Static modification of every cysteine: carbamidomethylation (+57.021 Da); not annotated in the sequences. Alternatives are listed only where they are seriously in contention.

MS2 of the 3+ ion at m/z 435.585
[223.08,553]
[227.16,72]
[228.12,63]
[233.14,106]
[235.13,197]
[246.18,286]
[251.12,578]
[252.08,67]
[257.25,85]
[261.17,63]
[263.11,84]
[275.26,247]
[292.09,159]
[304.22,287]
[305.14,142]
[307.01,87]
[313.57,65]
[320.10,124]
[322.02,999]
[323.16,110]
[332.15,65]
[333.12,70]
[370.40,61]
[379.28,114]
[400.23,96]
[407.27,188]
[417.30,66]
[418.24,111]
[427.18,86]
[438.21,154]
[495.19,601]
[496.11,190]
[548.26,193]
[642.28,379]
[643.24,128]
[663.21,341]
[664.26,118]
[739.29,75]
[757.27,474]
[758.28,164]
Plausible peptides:
* HIALIDFGYKK (firm)
Modifications: none; Theoretical neutral mass: 1303.7289 Da; Backbone bonds with an ion: 5 of 10; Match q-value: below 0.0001; Protein match: Carbamoyl phosphate synthase arginine-specific small chain (carA, P36838); Location: 163-173; Organism: Bacillus subtilis; Order not fixed by the main ion series: H1-I2, A3-I5, Y9-K11
Matched peaks:
- a2, 223.08
- b2-H2O, 233.14
- b2, 251.12
- b3 or y5^2, 322.02
- b6^2, 332.15
- y6^2, 379.28
- b4-H2O, 417.30
- y3, 438.21
- y4, 495.19
- y4 M+1, 496.11
- b5, 548.26
- y5, 642.28
- y5 M+1, 643.24
- b6, 663.21
- b6 M+1, 664.26
- y6-H2O, 739.29
- y6, 757.27
- y6 M+1, 758.28

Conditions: Origin (species): Bacillus subtilis subsp. subtilis NCIB 3610 = ATCC 6051 = DSM 10. Recorded for this sample: strain: NCIB 3610; material: pellicle biofilm cells; time: 28 h. For digestion, trypsin was used. Fragmented by HCD. Fragments were measured at unit resolution, so match them within 0.5 m/z.